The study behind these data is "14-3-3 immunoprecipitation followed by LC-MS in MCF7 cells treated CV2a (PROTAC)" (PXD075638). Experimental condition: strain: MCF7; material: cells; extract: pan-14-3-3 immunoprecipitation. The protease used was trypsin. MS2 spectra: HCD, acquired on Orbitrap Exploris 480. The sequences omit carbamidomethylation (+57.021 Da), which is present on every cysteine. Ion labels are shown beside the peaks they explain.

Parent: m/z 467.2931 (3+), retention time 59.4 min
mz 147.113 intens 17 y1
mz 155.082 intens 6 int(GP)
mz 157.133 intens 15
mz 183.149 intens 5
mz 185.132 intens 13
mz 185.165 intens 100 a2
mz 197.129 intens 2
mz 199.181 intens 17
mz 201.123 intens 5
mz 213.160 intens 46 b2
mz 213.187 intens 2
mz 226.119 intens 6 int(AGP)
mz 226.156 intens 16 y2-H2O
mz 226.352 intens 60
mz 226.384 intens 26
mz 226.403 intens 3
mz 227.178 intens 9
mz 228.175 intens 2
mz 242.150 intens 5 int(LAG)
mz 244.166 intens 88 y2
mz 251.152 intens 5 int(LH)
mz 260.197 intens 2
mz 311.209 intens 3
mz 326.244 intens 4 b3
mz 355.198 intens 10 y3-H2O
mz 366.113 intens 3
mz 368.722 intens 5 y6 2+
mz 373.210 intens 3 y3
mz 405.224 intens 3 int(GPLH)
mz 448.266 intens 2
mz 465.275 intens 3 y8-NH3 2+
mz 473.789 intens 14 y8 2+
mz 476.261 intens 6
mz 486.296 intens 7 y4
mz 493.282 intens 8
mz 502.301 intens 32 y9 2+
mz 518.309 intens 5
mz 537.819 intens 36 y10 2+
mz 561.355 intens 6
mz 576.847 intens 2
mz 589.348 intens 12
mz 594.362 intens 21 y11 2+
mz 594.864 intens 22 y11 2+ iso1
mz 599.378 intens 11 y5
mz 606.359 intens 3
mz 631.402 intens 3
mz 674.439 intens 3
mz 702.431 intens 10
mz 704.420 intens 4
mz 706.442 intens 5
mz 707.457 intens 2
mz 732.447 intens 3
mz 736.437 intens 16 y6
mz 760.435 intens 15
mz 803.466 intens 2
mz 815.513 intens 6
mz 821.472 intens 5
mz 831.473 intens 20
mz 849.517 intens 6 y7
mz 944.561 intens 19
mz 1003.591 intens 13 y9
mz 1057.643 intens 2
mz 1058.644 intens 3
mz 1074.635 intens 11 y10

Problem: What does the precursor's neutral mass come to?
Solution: The expression (m/z − 1.00728) × 3 evaluates to 1398.857 Da.

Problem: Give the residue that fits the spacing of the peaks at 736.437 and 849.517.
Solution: The residue matching the gap of 113.080 is leucine or isoleucine (L/I), residue mass 113.084.

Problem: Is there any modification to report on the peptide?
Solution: Modifications to report: none.

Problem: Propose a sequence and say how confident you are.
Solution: VLLAGPLHILEPK
Probability: 0.99
Alternative assignments: none found

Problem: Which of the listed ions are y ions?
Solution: y1, y2, y3, y4, y5, y6, y7, y8, y9, y10 and y11.

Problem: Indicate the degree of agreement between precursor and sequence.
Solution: The error is -1.7 ppm, given a calculated m/z of 467.2939.

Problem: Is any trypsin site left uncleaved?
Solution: The peptide contains none.

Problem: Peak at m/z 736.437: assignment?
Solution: At m/z 736.437 the ion is y6, which denotes the last 6 residues (HILEPK), charge 1+.